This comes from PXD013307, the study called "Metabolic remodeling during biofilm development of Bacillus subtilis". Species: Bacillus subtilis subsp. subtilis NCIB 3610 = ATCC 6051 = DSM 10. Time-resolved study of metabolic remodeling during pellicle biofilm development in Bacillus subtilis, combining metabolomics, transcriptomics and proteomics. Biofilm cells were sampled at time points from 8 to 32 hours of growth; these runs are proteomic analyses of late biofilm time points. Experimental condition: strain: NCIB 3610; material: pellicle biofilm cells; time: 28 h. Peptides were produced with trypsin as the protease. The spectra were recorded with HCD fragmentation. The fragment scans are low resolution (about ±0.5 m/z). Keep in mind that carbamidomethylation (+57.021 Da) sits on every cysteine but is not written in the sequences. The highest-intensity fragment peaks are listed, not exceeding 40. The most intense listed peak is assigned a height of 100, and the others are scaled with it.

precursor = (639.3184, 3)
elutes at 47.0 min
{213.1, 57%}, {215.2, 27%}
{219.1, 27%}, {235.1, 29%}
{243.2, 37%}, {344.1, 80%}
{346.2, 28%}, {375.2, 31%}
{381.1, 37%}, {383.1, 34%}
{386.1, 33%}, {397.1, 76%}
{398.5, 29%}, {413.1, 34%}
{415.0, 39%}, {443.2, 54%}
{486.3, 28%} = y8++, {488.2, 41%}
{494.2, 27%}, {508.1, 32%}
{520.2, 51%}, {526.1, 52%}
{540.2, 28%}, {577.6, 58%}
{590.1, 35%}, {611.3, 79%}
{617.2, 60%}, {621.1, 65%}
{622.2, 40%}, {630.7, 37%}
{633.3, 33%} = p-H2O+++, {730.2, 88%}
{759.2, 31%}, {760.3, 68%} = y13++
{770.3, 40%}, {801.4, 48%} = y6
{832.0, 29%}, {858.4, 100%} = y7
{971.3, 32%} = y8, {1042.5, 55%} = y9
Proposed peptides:
1) ANPDMVFVALGYPHQEK - 0.90
Precursor mass error: +1.9 ppm | Protein's organism: Bacillus subtilis